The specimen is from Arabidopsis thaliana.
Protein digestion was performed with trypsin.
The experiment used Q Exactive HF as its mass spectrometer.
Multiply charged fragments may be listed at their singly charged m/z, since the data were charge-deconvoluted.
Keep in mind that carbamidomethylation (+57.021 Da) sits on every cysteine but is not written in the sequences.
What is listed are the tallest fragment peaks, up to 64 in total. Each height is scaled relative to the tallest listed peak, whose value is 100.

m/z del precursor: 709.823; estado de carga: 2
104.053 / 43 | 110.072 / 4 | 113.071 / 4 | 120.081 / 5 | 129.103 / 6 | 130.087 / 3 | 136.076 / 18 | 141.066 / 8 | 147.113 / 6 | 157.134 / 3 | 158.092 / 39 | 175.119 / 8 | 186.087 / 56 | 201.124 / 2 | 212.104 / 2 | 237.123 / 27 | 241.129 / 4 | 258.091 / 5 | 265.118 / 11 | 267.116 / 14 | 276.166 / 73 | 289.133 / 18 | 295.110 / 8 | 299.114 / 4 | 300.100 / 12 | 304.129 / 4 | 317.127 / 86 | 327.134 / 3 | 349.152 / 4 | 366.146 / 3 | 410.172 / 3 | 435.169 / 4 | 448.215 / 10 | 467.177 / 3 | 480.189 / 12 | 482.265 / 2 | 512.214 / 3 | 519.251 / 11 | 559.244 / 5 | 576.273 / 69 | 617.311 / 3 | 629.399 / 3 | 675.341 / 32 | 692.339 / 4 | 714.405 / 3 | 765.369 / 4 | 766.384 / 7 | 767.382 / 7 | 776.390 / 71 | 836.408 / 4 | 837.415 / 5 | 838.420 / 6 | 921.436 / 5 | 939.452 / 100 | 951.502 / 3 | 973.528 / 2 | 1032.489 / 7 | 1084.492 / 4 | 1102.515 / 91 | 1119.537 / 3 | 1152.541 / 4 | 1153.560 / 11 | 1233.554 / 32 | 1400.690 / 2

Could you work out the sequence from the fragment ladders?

Given a precursor m/z of 709.823 and a charge of 2+, the neutral mass equals 1417.631 Da.

y ions, from the C-terminus, starting at water plus a proton (19.018):
y1 175.119: +156.101 = R
y2 276.166: +101.047 = T
y4 448.215: +172.049 = tentatively D + G, order unknown
y5 519.251: +71.036 = A
y6 576.273: +57.022 = G
y7 675.341: +99.068 = V
y8 776.390: +101.049 = T
y9 939.452: +163.062 = Y
y10 1102.515: +163.063 = Y
y11 1233.554: +131.039 = M
Delta (MH+ - last y): 185.08 = tentatively A + N, or G + Q, order unknown

Here is the b series, read from the N-terminus and starting from a proton (1.007):
b2 186.087: +185.080 = tentatively A + N, or G + Q, order unknown
b3 317.127: +131.040 = M
b4 480.189: +163.062 = Y

Together the steps give {185.080}MYYTVGA{172.049}TR, with each open stretch written as its mass.

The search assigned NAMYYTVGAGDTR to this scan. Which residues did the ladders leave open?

NA accounts for the 185.080 gap (calc. 185.080).
GD accounts for the 172.049 gap (calc. 172.048).
Calculated mass 1417.630 Da; observed 1417.631 Da.

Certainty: high
Annotation:
104.053: imm(M)
136.076: imm(Y)
158.092: a2
175.119: y1
186.087: b2
201.124: internal TV
237.123: internal YT-CO
265.118: internal YT
267.116: internal MY-CO
276.166: y2
289.133: a3
295.110: internal MY
299.114: b3-H2O
300.100: b3-NH3
317.127: b3
327.134: internal YY
366.146: internal AMY
448.215: y4
480.189: b4
519.251: y5
559.244: y6-NH3
576.273: y6
675.341: y7
776.390: y8
921.436: y9-H2O
939.452: y9
1102.515: y10
1233.554: y11